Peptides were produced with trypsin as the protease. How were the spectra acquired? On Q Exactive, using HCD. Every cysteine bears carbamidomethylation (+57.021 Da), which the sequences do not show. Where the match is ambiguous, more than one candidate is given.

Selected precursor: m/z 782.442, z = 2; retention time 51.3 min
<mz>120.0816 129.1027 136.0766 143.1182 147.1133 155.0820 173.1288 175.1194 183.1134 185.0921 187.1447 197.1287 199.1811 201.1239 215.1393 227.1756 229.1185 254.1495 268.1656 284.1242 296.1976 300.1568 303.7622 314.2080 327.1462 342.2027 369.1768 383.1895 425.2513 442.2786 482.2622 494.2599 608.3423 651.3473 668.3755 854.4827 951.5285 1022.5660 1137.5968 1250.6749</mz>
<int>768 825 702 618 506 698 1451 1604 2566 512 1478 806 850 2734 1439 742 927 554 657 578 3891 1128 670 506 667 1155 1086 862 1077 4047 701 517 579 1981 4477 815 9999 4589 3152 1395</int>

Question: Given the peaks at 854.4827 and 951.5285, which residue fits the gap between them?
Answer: Observed difference: 97.0458. Matching residue: proline (P). Residue mass: 97.0528.

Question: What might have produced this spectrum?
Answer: {"VTILDAPSVPEGPLR": "firm"}

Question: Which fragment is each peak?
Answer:
175.1194,y1
442.2786,y4
668.3755,y6
854.4827,y8
951.5285,y9
1022.5660,y10
1137.5968,y11
1250.6749,y12
201.1239,b2
314.2080,b3
425.2513,y4-NH3
651.3473,y6-NH3
183.1134,b2-H2O
296.1976,b3-H2O
173.1288,a2
155.0820,internal GP
185.0921,internal PS
187.1447,internal TI-CO
197.1287,internal VP
199.1811,internal IL-CO
215.1393,internal TI
227.1756,internal IL
229.1185,internal LD
268.1656,internal GPL
284.1242,internal DAP
300.1568,internal LDA
342.2027,internal ILD
494.2599,internal PEGPL

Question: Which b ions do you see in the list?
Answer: b2 and b3.

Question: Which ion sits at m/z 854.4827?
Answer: You are looking at y8 at m/z 854.4827, which corresponds to the last 8 residues (SVPEGPLR), charge 1+.

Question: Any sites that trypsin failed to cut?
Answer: No missed cleavages.